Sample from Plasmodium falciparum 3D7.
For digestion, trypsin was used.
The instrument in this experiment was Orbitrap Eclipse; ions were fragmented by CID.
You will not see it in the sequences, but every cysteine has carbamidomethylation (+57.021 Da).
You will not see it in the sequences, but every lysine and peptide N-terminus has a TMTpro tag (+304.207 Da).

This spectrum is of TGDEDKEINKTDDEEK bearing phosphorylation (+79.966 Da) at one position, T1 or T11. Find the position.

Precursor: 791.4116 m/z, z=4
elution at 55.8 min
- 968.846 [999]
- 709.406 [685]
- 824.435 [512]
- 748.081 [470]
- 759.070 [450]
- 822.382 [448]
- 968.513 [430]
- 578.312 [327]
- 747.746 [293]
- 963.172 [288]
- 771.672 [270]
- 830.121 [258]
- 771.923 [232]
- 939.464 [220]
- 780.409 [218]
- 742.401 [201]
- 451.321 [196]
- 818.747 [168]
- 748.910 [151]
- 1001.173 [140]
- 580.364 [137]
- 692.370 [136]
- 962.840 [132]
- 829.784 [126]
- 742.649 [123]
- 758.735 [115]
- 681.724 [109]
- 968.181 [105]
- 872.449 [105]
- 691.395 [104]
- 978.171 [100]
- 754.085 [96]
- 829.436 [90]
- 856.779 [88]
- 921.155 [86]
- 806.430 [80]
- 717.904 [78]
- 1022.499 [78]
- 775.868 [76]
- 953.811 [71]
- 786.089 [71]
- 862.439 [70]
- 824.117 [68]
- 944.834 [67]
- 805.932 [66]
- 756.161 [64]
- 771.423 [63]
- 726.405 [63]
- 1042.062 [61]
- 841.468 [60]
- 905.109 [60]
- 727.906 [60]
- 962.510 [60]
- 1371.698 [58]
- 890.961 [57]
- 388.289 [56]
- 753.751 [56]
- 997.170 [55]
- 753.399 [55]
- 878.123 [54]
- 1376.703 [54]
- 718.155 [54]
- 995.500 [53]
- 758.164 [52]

The fragment evidence, b3 at 578.312, b8++ at 748.910 and b5 at 822.382, agrees with T11 but not with T1. Site assignment: T11 (TGDEDKEINKT(+79.97)DDEEK).

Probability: 99%
Peak annotations:
451.321: y1
578.312: b3
580.364: y2
681.724: b10+++
691.395: y3-H2O
692.370: b7++
709.406: y3
727.906: y7-H3PO4++
748.910: b8++
780.409: b12+++
805.932: b9++
806.430: y4-H2O
818.747: b13+++
822.382: b5
824.435: y4
841.468: y9-H3PO4++
862.439: y13+++
939.464: y5
1022.499: y6-H3PO4